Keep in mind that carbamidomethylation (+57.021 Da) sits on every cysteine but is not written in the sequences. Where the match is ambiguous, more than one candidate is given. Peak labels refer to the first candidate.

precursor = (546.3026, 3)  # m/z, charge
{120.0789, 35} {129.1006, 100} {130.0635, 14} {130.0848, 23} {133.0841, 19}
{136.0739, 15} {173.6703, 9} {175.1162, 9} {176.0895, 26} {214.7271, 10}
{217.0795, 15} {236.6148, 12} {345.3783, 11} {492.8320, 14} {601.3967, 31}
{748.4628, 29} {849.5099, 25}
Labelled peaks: 175.1162 y1+; 601.3967 y5+; 748.4628 y6+; 849.5099 y7+; 120.0789 imm. F
Peptide candidates:
#1 KSEEGEKTFSILLR	0.90
Modified residues: none
Chemical formula: C72H121N19O24
Error: +1.7 ppm
Share of listed intensity explained: 33%
Residues the ladder does not order: K1-K7, S10-L13

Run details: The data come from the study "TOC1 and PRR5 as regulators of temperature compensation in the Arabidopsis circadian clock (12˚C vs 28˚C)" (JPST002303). The specimen is from Arabidopsis thaliana. Digest: trypsin. Spectra were recorded on Orbitrap Exploris 480 using HCD fragmentation.